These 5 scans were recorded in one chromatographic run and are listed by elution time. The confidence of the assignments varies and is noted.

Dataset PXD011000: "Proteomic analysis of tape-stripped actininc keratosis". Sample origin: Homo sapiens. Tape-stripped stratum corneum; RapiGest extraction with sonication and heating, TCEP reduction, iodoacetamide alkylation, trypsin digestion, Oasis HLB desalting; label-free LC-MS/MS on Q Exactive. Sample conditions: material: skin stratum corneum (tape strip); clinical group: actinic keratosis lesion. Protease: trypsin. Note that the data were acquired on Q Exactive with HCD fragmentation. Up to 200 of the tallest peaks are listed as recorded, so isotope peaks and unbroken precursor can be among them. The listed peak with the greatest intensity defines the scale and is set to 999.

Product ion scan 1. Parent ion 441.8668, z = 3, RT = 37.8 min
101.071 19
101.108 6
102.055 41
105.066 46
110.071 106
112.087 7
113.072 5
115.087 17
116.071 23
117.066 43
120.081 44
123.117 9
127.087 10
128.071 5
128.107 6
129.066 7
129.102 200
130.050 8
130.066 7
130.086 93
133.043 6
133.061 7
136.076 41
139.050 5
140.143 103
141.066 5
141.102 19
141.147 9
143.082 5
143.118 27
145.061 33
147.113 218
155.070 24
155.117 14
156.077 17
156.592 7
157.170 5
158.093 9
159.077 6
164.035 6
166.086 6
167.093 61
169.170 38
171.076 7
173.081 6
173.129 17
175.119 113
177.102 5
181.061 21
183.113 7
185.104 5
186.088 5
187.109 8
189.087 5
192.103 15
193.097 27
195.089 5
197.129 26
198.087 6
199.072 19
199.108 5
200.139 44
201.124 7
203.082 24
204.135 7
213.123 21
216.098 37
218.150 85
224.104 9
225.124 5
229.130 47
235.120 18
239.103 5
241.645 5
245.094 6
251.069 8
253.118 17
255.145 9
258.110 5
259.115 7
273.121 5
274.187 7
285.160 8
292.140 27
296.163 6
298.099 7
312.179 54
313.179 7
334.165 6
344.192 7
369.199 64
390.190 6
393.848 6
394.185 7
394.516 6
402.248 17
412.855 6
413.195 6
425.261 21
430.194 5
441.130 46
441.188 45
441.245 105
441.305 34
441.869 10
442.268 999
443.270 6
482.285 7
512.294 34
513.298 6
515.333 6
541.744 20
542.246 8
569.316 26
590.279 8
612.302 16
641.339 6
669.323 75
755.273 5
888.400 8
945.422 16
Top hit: SGPHC(+57.02)SESIH(+57.02)R (possible, 50%); alternatively SGPH(+57.02)C(+57.02)SESIHR (unlikely, 20%)
Measured neutral mass: 1322.579 Da
What each peak is, assuming the first: y1 175.119; y2 369.199; y2++ 185.104; y3 482.285; y3++ 241.645; y4 569.316; y4++ 285.160; y7 945.422; y8++ 541.744; y9+++ 393.848; y10+++ 412.855; b2 145.061; b7 755.273; y1-NH3 158.093; b3-H2O 224.104; a2 117.066; parent+++ 441.869; imm. E 102.055; imm. H 110.071; imm. R-NH3 112.087; imm. C(cam) 133.043; y9+++ isotope 394.185; y9+++ 2nd isotope 394.516; y8++ isotope 542.246

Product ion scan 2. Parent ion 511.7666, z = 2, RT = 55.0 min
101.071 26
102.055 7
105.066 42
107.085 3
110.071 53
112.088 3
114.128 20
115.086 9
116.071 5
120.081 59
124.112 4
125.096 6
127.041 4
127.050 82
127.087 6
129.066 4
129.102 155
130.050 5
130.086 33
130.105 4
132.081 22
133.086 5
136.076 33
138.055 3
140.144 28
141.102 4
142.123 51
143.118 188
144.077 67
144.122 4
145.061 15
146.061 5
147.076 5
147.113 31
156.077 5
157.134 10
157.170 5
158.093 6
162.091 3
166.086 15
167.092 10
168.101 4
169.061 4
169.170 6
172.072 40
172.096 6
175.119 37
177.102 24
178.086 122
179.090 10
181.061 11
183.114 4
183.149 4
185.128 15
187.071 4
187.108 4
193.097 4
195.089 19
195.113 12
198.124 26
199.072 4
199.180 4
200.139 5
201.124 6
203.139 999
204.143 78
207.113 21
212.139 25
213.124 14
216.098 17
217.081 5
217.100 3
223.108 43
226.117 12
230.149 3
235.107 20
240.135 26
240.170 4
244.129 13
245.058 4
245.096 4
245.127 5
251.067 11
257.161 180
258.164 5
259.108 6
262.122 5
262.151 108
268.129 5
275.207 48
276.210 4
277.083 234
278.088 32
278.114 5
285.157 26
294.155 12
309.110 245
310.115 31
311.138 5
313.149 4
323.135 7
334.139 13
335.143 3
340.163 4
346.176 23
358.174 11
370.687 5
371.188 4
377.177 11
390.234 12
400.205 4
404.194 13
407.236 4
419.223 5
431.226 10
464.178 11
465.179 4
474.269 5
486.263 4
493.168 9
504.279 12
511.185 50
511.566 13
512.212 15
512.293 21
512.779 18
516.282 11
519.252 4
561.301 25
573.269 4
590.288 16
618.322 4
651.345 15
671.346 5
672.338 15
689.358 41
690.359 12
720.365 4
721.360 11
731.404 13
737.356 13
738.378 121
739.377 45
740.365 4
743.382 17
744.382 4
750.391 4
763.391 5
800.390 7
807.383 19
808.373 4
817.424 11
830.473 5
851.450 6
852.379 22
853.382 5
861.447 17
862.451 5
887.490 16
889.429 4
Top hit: (+57.02)-NISFNDKK (likely, 75%)
Measured neutral mass: 1021.519 Da
What each peak is: y1 147.113; y2 275.207; y3 390.234; y4 504.279; y5 651.345; y6 738.378; b1 172.072; b2 285.157; b4 519.252; y1-H2O 129.102; y1-NH3 130.086; y4-H2O 486.263; y4-NH3++ 244.129; y6-H2O 720.365; b2-NH3 268.129; a1 144.077; a2 257.161; imm. F 120.081; y1-H2O isotope 130.105; a2 isotope 258.164; y2 isotope 276.210; y6 isotope 739.377

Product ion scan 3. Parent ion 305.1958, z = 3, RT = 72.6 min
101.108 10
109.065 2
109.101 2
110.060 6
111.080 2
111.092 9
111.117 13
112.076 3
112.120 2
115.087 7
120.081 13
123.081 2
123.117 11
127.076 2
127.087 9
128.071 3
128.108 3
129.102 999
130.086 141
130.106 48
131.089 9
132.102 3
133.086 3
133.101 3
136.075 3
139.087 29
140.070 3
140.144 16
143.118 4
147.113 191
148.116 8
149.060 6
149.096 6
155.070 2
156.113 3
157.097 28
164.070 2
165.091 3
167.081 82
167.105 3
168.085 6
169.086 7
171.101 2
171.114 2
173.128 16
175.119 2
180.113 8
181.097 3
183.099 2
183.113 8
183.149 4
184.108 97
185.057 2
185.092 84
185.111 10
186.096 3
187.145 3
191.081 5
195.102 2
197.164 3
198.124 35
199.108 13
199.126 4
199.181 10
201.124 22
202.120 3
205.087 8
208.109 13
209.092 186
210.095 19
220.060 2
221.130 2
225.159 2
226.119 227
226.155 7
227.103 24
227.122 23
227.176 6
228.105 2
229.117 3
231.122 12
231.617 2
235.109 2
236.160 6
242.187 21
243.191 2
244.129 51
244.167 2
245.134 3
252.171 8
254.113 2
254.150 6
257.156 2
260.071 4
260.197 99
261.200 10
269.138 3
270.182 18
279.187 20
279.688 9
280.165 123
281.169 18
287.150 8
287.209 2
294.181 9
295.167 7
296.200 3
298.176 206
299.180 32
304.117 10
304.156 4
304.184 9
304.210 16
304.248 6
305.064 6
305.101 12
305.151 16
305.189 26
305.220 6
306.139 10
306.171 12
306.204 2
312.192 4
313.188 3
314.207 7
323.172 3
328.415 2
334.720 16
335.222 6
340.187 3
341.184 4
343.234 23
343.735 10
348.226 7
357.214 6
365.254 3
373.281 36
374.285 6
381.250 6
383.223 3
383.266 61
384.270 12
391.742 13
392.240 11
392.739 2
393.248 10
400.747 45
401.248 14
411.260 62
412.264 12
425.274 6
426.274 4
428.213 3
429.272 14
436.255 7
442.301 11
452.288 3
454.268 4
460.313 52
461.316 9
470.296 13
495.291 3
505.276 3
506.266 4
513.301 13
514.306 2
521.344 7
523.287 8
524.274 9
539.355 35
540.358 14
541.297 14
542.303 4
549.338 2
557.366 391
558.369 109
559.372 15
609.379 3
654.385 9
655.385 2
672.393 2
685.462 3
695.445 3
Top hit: T(-18.01)TLDKLLK (possible, 45%); alternatively TT(-18.01)LDKLLK (possible, 45%)
Measured neutral mass: 912.566 Da
What each peak is, assuming the first: y1 147.113; y2 260.197; y3 373.281; y3++ 187.145; b2 185.092; b3 298.176; b5 541.297; b6 654.385; y1-H2O 129.102; y1-NH3 130.086; y2-H2O 242.187; b2-H2O 167.081; b3-H2O 280.165; b5-H2O 523.287; b5-NH3 524.274; a2 157.097; a3 270.182; a5 513.301; LDK internal 357.214; LDKL internal 470.296; imm. K 101.108; y1-H2O isotope 130.106; y1-NH3 isotope 131.089; y1 isotope 148.116; b2-H2O isotope 168.085; b2 isotope 186.096; y2-H2O isotope 243.191; y2 isotope 261.200; b3-H2O isotope 281.169; b3 isotope 299.180; y3 isotope 374.285; a5 isotope 514.306; b5 isotope 542.303; b6 isotope 655.385

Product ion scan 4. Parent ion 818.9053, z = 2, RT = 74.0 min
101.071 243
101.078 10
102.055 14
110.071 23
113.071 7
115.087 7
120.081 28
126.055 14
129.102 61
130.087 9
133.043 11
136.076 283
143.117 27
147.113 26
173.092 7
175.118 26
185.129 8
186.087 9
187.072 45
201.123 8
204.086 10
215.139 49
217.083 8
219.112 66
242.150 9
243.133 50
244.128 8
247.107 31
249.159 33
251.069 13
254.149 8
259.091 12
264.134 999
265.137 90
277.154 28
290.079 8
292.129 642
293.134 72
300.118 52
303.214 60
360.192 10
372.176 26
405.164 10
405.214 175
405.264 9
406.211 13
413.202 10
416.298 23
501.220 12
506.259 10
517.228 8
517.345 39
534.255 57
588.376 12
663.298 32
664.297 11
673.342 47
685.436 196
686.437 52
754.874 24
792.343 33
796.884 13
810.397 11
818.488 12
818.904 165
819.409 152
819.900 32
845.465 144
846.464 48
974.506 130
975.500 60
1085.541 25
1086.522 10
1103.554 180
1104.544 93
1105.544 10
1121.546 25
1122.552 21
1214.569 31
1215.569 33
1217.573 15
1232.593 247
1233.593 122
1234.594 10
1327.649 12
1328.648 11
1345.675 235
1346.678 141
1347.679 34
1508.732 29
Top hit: (+57.02)-AYLEEEC(+57.02)PATLRK (probable, 85%)
Chemical formula: C70H113N19O24S
Measured neutral mass: 1635.796 Da
What each peak is: y1 147.113; y2 303.214; y3 416.298; y4 517.345; y5 588.376; y6 685.436; y7 845.465; y8 974.506; y9 1103.554; y10 1232.593; y11 1345.675; y11++ 673.342; y12 1508.732; y12++ 754.874; b2 292.129; b3 405.214; b4 534.255; b5 663.298; b6 792.343; y1-H2O 129.102; y1-NH3 130.087; y9-H2O 1085.541; y9-NH3 1086.522; y10-NH3 1215.569; a1 101.071; a2 264.134; a4 506.259; parent-NH3++ 810.397; parent++ 818.904; AT internal 173.092; TL internal 215.139; LE internal 243.133; YL-CO internal 249.159; EE internal 259.091; YL internal 277.154; EC(+57.02) internal 290.079; LEE internal 372.176; LEEE internal 501.220; imm. E 102.055; imm. C(cam) 133.043; imm. Y 136.076; a2 isotope 265.137; b2 isotope 293.134; b5 isotope 664.297; y6 isotope 686.437; parent++ isotope 819.409; y7 isotope 846.464; y10 isotope 1233.593; y10 2nd isotope 1234.594; y11 isotope 1346.678; y11 2nd isotope 1347.679

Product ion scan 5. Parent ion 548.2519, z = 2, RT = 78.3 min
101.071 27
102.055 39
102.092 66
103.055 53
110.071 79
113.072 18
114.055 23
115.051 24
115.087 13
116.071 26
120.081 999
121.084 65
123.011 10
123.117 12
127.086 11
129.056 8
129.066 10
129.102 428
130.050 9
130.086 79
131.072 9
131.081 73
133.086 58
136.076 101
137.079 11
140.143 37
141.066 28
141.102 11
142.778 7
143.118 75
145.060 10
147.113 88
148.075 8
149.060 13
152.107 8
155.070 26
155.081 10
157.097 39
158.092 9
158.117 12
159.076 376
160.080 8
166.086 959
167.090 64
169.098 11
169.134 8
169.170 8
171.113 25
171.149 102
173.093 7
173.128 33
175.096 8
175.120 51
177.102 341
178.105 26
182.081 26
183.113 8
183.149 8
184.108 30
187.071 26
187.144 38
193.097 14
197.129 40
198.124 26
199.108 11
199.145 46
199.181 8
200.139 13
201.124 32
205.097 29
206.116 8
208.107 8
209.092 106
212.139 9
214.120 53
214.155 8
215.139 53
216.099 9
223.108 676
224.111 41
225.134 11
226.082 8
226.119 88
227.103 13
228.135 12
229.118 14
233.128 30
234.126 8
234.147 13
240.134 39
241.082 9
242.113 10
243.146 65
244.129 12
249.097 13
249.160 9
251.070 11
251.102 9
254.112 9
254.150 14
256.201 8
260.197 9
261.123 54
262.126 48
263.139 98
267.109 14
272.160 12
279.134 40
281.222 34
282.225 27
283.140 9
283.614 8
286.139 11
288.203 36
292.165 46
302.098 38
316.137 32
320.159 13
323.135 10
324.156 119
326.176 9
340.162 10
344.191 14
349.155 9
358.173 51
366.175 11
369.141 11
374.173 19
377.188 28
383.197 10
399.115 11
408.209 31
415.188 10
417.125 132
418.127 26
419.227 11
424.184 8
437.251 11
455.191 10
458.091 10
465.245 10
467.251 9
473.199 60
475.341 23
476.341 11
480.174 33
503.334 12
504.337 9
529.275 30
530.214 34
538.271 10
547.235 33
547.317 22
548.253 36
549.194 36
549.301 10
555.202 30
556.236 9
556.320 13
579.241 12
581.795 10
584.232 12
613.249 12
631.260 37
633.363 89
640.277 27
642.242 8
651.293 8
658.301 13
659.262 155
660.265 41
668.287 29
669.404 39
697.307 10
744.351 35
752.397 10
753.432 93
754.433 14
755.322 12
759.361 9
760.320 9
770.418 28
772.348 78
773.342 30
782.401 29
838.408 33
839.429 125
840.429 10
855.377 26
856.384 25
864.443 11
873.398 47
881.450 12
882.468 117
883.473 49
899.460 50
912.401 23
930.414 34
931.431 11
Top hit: NKDDE(+57.02)LTGF (likely, 70%)
Measured neutral mass: 1094.489 Da
What each peak is: y1 166.086; y2 223.108; y3 324.156; b2 243.146; b3 358.173; b4 473.199; b5 659.262; b6 772.348; b7 873.398; b8 930.414; y1-H2O 148.075; y2-H2O 205.097; y4-H2O 419.227; b2-H2O 225.134; b2-NH3 226.119; b3-H2O 340.162; b4-H2O 455.191; b5-NH3 642.242; b6-NH3 755.322; b7-H2O 855.377; b8-H2O 912.401; a6 744.351; parent++ 548.253; TG-CO internal 131.081; TG-H2O internal 141.066; TG internal 159.076; LT-CO internal 187.144; LT-H2O internal 197.129; LT internal 215.139; KD internal 244.129; LTG-H2O internal 254.150; LTG internal 272.160; DE(+57.02) internal 302.098; DDE(+57.02)-H2O internal 399.115; DDE(+57.02) internal 417.125; DDE(+57.02)L internal 530.214; imm. F 120.081; imm. F isotope 121.084; TG internal isotope 160.080; y1 isotope 167.090; y2 isotope 224.111; DDE(+57.02) internal isotope 418.127; b5 isotope 660.265; b7-H2O isotope 856.384